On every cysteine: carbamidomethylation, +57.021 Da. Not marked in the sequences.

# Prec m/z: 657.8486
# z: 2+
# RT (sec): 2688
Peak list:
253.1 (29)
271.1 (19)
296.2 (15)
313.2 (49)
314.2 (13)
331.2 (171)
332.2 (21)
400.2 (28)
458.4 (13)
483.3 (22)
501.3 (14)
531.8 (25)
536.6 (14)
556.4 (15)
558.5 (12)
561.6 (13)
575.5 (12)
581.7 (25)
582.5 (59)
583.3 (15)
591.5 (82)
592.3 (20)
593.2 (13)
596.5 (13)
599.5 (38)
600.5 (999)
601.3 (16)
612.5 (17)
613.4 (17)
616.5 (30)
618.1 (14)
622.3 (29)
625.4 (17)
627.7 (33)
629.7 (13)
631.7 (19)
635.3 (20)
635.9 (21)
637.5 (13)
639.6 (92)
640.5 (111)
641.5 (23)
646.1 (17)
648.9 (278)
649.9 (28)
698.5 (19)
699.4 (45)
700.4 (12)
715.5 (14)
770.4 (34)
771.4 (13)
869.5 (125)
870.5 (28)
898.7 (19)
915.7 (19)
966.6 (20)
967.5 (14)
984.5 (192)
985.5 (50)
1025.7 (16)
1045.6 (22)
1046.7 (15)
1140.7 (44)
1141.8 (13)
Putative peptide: DHFTVVAVDRR - very strong, 99%
Modifications: none
Formula: C57H91N19O17
Matched intensity: 72%
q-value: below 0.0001
Precursor neutral mass: 1313.683 Da
Ion assignments: 331.2 is y2 | 616.5 is y5 | 531.8 is y9²⁺ | 600.5 is y10²⁺ | 253.1 is b2 | 400.2 is b3 | 699.4 is b6 | 770.4 is b7 | 869.5 is b8 | 984.5 is b9 | 1140.7 is b10 | 313.2 is y2-H2O | 1045.6 is y9-NH3 | 591.5 is y10-H2O²⁺ | 483.3 is b4-H2O | 966.6 is b9-H2O | 648.9 is precursor-H2O²⁺ | 700.4 is b6 M+1 | 771.4 is b7 M+1 | 870.5 is b8 M+1 | 967.5 is b9-H2O M+1 | 985.5 is b9 M+1 | 1046.7 is y9-NH3 M+1 | 1141.8 is b10 M+1

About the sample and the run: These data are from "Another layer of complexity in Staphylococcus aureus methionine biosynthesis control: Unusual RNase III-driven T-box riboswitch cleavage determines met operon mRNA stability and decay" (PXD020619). Organism(s): Staphylococcus aureus subsp. aureus str. Newman. Peptides were produced with trypsin as the protease. Fragmentation technique: CID. The fragment scans are low resolution (about ±0.5 m/z).